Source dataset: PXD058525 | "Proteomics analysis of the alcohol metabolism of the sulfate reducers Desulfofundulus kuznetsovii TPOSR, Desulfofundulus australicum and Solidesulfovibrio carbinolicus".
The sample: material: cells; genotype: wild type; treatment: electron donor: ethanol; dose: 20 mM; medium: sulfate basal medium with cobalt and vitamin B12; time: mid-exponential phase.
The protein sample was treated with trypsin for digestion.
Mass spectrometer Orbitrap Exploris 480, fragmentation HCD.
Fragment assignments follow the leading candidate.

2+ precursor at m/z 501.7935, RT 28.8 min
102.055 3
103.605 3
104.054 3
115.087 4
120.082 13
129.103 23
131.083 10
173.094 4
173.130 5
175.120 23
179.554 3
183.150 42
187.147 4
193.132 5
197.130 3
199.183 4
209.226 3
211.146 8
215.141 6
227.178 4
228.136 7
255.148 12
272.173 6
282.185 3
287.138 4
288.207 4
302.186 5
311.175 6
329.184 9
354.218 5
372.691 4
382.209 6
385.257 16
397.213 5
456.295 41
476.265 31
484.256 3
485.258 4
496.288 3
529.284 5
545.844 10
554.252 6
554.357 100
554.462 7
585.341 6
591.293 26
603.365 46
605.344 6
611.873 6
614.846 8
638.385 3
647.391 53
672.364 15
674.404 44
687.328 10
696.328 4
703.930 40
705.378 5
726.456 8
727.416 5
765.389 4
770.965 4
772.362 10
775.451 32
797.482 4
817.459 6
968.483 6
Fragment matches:
Imm-F 120.082
y(1) 175.120
b(3) 228.136
PAL internal 282.185
y(2) 288.207
y(5)²⁺ 302.186
b(4)-H2O 311.175
b(4) 329.184
b(5)-H2O 382.209
y(4) 456.295
b(6)-H2O 529.284
y(5) 603.365
y(6) 674.404
y(7) 775.451
Top candidate: GGLTAFPALR
Certainty: confident
Also possible: none found
Formula: C46H75N13O12 | Theoretical neutral mass: 1001.5658 Da | Precursor error: +6.6 ppm | Backbone bonds with an ion: 6 of 9 | Precursor neutral mass: 1001.572 Da | Residues whose order the peaks leave open: G1-L3, P7-A8